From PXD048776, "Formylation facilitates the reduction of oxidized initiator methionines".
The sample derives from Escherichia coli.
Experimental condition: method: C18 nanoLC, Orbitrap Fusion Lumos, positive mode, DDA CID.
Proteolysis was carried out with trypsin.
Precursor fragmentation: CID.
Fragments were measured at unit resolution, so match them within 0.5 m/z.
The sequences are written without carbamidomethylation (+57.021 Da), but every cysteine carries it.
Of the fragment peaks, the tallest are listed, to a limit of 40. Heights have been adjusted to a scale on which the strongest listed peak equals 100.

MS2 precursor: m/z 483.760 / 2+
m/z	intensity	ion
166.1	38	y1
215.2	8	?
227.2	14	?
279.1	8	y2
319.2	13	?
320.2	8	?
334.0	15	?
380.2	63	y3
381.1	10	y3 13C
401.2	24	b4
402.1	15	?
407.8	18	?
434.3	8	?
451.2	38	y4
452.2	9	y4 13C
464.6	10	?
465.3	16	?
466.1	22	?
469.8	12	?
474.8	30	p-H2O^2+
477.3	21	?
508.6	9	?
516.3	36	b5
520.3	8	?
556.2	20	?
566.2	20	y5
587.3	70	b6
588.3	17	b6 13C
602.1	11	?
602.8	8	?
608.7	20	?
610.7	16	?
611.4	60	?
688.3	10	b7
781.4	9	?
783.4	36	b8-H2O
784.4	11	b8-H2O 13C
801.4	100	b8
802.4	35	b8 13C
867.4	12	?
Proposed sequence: SSILDATIF (confident, 99%)
Molecular formula: C44H71N9O15
Calculated monoisotopic mass: 965.5070 Da
Bond coverage: 5 of 8
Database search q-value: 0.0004
Source protein: RutC family protein YoaB (yoaB, P0AEB7)
Protein positions: 58-66
Peptide ends: one end was not made by the enzyme